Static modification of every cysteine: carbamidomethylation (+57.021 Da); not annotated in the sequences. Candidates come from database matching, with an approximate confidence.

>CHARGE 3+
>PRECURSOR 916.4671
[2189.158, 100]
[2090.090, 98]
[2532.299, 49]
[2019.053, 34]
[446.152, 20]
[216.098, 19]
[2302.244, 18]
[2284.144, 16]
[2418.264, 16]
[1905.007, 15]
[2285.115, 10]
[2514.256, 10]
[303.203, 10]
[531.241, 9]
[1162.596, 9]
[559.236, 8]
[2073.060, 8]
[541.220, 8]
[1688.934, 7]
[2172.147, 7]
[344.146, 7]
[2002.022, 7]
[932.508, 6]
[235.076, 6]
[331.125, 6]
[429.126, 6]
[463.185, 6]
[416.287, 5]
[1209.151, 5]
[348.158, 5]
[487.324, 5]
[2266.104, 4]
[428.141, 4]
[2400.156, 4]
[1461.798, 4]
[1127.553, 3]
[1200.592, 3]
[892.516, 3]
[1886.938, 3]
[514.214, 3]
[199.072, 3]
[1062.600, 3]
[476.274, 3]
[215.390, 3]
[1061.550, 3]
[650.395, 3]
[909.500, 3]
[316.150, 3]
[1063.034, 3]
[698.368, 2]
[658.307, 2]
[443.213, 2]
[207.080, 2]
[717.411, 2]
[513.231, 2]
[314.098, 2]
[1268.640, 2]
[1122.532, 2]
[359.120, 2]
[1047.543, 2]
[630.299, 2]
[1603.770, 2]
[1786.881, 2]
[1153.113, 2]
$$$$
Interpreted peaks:
- y3 +GVK, 303.203
- y4 +I, 416.287
- y5 +A, 487.324
- y8 +ELY, 892.516
- y13, 1461.798
- y15 +NL, 1688.934
- y16(2+) +Q(deam), 909.500
- y17 +S, 1905.007
- y18 +N, 2019.053
- y19 +A, 2090.090
- y20 +V, 2189.158
- y21 +I, 2302.244
- y23 +DD, 2532.299
- b2 +SQ, 216.098
- b3 +D, 331.125
- b4 +D, 446.152
- b5 +I, 559.236
- b6 +V, 658.307
- y18-NH3, 2002.022
- y19-NH3, 2073.060
- y20-NH3, 2172.147
- b2-NH3, 199.072
- b3-NH3, 314.098
- b4-H2O, 428.141
- b4-NH3, 429.126
- b20-NH3(2+), 1122.532
- a5, 531.241
- int. DDI, 344.146
- int. QDD, 359.120
- int. DDIV, 443.213
Putative IDs:
1) SQDDIVANSQ(deam)NLRDQGIELYAIGVK - more likely than not
2) SQDDIVANSQN(deam)LRDQGIELYAIGVK - less likely
Positional isomers that this scan does not fully resolve.
Protein: Collagen alpha-1(XII) chain (col12a1a, A0AB32TBL0) | Residues: 1309-1333 | Measured neutral mass: 2746.379 Da

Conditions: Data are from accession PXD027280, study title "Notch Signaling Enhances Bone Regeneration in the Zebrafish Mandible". The sample was taken from Danio rerio. The sample: material: regenerating mandible tissue. Enzyme used for proteolysis: trypsin. Instrument for these spectra: Q Exactive HF. Fragments with a clear isotope pattern were recalculated as singly charged ions.